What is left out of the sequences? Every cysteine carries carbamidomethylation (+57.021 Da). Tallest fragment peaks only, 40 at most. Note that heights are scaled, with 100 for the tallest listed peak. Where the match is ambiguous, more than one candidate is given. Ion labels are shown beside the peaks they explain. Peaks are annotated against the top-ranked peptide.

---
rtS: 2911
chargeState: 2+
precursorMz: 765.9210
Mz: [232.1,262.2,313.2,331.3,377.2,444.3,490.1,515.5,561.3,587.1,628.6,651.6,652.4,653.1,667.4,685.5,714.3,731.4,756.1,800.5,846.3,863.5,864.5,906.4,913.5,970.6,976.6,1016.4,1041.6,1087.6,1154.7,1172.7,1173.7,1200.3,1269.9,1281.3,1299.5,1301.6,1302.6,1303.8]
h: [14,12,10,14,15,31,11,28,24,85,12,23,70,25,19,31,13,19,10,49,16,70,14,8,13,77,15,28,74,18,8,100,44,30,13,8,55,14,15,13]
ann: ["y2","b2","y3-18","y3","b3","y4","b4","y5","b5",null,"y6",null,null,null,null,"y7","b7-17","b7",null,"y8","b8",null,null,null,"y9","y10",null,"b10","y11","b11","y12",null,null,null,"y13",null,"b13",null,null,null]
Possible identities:
1) NFDIAGLDGIALVGR (firm, 99%)
Intensity explained: 51% | Cleavages seen: 12 of 14 | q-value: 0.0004 | Protein: D-lactate dehydrogenase (ldhA, A0A136WBX3) | Position in protein: 131-145 | Residues whose order the peaks leave open: N1-F2, G14-R15

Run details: Species listed for the study: Acetobacterium wieringae and Anaerotignum neopropionicum DSM 3847. Recorded for this sample: strain: Acetobacterium wieringae strain JM + Anaerotignum neopropionicum DSM 3847; material: cell pellet; treatment: carbon monoxide with 20 mM acetate; medium: basal medium with 1 mM formate, 0.1 g/L yeast extract, 20 mM acetate, CO/N2/CO2 (50:30:20) headspace; time: day 15; extract: SDS lysate, in-gel trypsin digest; fraction: gel slice 3. The protease here was trypsin. Fragmentation by CID; spectra measured on LTQ Orbitrap. Fragment m/z values are accurate only to about 0.5.